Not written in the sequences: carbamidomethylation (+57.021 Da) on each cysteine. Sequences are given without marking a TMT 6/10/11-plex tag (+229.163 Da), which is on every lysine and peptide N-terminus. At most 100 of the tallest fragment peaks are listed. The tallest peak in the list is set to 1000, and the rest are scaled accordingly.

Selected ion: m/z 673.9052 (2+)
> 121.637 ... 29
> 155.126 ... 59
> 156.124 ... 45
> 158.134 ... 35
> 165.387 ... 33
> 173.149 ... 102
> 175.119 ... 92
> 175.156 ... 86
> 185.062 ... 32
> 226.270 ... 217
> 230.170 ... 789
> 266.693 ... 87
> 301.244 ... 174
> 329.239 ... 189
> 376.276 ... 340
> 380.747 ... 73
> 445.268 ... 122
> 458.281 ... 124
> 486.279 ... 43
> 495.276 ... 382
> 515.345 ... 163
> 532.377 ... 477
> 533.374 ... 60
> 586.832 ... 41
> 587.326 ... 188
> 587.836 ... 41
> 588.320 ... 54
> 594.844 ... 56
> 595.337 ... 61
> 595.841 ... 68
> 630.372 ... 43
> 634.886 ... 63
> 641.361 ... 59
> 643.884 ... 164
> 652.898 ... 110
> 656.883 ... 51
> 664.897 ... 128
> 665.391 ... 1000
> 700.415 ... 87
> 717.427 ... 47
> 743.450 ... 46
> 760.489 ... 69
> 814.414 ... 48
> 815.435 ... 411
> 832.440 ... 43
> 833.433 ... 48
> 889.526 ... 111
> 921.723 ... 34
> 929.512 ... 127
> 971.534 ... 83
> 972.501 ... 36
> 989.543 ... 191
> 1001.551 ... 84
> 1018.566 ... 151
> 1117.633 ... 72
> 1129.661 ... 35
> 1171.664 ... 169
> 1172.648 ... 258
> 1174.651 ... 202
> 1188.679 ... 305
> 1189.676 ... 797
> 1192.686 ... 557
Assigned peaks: 376.276 is y1; 532.377 is y2; 760.489 is y4; 380.747 is y4++; 889.526 is y5; 445.268 is y5++; 1018.566 is y6; 329.239 is b1; 458.281 is b2; 587.326 is b3; 700.415 is b4; 815.435 is b5; 971.534 is b6; 515.345 is y2-NH3; 630.372 is y3-NH3; 1001.551 is y6-NH3; 301.244 is a1; 664.897 is precursor-H2O++; 665.391 is precursor-NH3++; 230.170 is whole tag
Proposed sequence: VEELDRK, probability 99%
PTMs: only the fixed ones; Chemical formula: C53[13C]8H105N13[15N]2O18; Calculated mass: 1345.7971 Da; Matched intensity: 49%; Bond coverage: 6 of 6; Taxon: Homo sapiens

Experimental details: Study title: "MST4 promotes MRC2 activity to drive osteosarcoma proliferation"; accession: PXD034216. Source organism: Homo sapiens. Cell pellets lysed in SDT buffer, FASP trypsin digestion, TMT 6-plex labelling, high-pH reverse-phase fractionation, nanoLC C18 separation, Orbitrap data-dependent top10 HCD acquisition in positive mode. Conditions of this sample: strain: SaOS-2; material: osteosarcoma cells; tmt mix: MST4 overexpression and empty vector control, three replicates each. The protease used was trypsin. Instrument: Orbitrap Fusion (fragmentation by HCD).